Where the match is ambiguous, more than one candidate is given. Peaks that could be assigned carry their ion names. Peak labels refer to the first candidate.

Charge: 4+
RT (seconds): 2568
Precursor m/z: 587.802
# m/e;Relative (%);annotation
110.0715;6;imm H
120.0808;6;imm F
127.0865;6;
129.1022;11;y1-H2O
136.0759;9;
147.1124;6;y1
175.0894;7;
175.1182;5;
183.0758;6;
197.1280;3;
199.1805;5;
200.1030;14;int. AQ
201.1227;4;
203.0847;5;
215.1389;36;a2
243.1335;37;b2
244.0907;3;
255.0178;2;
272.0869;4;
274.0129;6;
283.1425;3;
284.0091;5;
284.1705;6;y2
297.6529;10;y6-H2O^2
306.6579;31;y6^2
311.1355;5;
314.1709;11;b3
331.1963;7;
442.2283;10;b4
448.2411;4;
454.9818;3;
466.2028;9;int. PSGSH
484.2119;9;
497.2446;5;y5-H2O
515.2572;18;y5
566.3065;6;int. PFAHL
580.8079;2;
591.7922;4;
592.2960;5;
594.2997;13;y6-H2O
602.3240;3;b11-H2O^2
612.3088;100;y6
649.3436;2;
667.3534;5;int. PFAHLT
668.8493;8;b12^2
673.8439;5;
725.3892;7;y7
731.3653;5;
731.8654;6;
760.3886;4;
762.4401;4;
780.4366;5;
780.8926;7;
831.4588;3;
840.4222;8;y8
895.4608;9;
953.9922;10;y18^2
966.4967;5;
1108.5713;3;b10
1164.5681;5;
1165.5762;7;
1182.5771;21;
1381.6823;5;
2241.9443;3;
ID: LEAQPFAHLTIN[Deamidated]ATDIPSGSHK
Confidence in the match: high, 99%
PTMs: deamidation on N12; Source protein: Tumor necrosis factor ligand superfamily member 11 (TNFSF11, O14788); Residues: 160-181; Taxon: Homo sapiens

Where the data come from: Sample: Homo sapiens. For digestion, trypsin was used. The experiment used HCD for fragmentation.